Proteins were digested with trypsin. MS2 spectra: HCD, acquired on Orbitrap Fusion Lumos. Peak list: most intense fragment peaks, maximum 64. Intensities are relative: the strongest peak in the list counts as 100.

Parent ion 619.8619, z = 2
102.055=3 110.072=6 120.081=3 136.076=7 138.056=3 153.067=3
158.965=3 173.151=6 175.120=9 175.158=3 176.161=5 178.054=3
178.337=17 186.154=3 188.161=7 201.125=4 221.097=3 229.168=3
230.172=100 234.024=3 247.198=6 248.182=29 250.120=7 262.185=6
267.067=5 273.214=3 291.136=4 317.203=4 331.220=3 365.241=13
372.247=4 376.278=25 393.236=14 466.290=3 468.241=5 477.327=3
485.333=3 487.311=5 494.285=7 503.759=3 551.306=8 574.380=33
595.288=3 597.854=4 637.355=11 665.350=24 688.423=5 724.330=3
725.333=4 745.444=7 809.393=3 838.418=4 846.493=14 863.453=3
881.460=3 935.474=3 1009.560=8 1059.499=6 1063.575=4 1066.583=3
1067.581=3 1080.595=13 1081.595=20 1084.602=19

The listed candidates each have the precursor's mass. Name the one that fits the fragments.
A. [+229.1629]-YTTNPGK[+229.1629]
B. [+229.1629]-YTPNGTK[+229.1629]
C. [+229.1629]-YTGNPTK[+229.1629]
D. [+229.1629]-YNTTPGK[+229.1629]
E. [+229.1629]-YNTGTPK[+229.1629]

C, i.e. [+229.1629]-YTGNPTK[+229.1629].

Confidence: secure, 99%
Fragment ions:
136.076 → immonium Y
230.172 → intact tag
365.241 → a1
376.278 → y1
393.236 → b1
466.290 → a2
477.327 → y2
494.285 → b2
551.306 → b3
574.380 → y3
637.355 → a4
665.350 → b4
688.423 → y4
745.444 → y5
846.493 → y6
863.453 → b6